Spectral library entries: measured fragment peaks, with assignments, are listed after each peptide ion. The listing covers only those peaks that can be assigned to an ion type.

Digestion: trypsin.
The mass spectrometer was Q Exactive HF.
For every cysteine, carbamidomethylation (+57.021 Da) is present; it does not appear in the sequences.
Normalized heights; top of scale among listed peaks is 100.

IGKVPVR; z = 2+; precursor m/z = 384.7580
112.087 (6) (imm(R-NH3)), 143.118 (13) (a2+), 175.119 (25) (y1+), 328.216 (10) (y6++), 354.213 (13) (y3-NH3+)
371.240 (82) (y3+), 398.274 (11) (b4+), 470.309 (38) (y4+), 598.400 (16) (y5+), 655.425 (100) (y6+)
Reliability: 99%

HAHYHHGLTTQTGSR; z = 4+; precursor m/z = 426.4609
101.071 (12) (imm(Q)), 110.072 (100) (imm(H)), 175.119 (26) (y1+), 181.109 (10) (a2+), 195.089 (10) (int(HG))
209.104 (31) (b2+), 319.173 (43) (y3+), 328.151 (22) (b3-H2O+), 346.164 (11) (b3+), 392.173 (16) (b6++)
402.207 (5) (y4-H2O+), 420.221 (47) (y4+), 531.255 (27) (y5-NH3+), 548.277 (6) (y5+), 618.286 (7) (a5+)
646.283 (21) (b5+), 840.358 (52) (b7+), 925.450 (30) (a8+), 953.452 (27) (b8+), 1036.486 (26) (b9-H2O+)
Reliability: 99%